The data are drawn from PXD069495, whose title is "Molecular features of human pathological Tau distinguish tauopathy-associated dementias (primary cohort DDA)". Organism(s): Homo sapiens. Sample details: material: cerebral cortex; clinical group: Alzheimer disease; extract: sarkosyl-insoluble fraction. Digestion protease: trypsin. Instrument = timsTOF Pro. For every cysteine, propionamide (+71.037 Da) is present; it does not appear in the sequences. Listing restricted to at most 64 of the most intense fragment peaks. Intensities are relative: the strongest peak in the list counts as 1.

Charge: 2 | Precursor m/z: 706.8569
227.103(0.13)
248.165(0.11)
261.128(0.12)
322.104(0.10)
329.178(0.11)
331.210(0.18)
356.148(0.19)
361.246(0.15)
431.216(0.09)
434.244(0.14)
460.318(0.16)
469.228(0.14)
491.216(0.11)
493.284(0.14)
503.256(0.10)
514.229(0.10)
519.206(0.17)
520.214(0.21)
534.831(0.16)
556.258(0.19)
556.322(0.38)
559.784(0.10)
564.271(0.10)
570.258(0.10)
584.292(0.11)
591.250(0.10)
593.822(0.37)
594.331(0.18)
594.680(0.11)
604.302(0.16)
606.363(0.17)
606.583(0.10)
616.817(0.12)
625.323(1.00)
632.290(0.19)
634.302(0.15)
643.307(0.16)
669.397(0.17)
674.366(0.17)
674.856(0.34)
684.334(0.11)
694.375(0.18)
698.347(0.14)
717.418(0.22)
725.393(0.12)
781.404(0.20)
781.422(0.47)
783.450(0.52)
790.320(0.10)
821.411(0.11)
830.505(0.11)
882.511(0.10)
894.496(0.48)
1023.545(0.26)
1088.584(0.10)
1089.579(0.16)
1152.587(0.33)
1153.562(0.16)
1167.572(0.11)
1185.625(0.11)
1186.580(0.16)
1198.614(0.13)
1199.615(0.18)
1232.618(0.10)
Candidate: YPEEISSM[+15.9949]VLTK
Confidence: 0.99
Modifications: oxidation on M8; Monoisotopic mass: 1411.6905 Da; Backbone bonds with an ion: 9 of 11; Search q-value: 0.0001; Precursor neutral mass: 1411.699 Da; Termini: one end was not made by the enzyme
What each peak is:
227.103(0.13) (?)
248.165(0.11) (y2)
261.128(0.12) (b2)
322.104(0.10) (?)
329.178(0.11) (?)
331.210(0.18) (?)
356.148(0.19) (int(PEE))
361.246(0.15) (y3)
431.216(0.09) (?)
434.244(0.14) (?)
460.318(0.16) (y4)
469.228(0.14) (int(PEEI))
491.216(0.11) (a4)
493.284(0.14) (?)
503.256(0.10) (?)
514.229(0.10) (?)
519.206(0.17) (b4)
520.214(0.21) (?)
534.831(0.16) (?)
556.258(0.19) (?)
556.322(0.38) (?)
559.784(0.10) (?)
564.271(0.10) (?)
570.258(0.10) (?)
584.292(0.11) (?)
591.250(0.10) (?)
593.822(0.37) (?)
594.331(0.18) (?)
594.680(0.11) (?)
604.302(0.16) (a5)
606.363(0.17) (?)
606.583(0.10) (?)
616.817(0.12) (y11-NH3 2+)
625.323(1.00) (y11 2+)
632.290(0.19) (b5)
634.302(0.15) (?)
643.307(0.16) (?)
669.397(0.17) (?)
674.366(0.17) (?)
674.856(0.34) (prec-CH4SO 2+)
684.334(0.11) (?)
694.375(0.18) (y6)
698.347(0.14) (prec-NH3 2+)
717.418(0.22) (y7-CH4SO)
725.393(0.12) (?)
781.404(0.20) (y7)
781.422(0.47) (?)
783.450(0.52) (?)
790.320(0.10) (?)
821.411(0.11) (?)
830.505(0.11) (y8-CH4SO)
882.511(0.10) (?)
894.496(0.48) (y8)
1023.545(0.26) (y9)
1088.584(0.10) (y10-CH4SO)
1089.579(0.16) (?)
1152.587(0.33) (y10)
1153.562(0.16) (?)
1167.572(0.11) (?)
1185.625(0.11) (?)
1186.580(0.16) (?)
1198.614(0.13) (?)
1199.615(0.18) (?)
1232.618(0.10) (y11-NH3)